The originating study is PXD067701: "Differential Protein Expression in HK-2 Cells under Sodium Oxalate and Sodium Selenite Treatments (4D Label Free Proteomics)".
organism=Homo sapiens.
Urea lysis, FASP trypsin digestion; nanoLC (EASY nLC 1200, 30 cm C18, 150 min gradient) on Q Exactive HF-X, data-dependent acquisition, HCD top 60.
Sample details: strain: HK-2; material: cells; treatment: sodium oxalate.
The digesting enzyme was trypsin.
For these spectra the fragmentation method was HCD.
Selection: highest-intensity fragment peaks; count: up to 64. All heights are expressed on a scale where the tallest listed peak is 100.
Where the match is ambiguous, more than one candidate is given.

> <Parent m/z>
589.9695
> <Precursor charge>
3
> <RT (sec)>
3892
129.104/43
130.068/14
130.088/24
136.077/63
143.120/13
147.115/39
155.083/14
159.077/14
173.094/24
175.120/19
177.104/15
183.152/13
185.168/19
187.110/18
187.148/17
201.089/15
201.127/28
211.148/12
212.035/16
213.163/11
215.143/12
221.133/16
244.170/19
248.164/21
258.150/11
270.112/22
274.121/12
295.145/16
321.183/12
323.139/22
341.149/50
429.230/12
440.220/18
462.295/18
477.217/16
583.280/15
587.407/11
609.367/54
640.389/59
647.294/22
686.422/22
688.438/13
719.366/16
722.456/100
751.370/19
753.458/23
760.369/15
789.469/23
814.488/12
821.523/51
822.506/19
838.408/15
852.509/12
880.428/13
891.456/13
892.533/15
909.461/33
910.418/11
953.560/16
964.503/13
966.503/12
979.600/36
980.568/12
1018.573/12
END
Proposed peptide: C(cam)TLSANLVASGELMSSK
Confidence: 90%
PTMs: carbamidomethylation on C1
Formula: C72H126N20O27S2
Intensity explained: 16%
Bond coverage: 7 of 16
Species: Homo sapiens
Precursor neutral mass: 1766.887 Da
Order not shown by the fragments: C1-N6, G11-M14
Peak annotations:
129.104 y1-H2O
147.115 y1
909.461 y9
130.088 y1-NH3
647.294 b6
751.370 y7
760.369 b7
838.408 y8
321.183 y3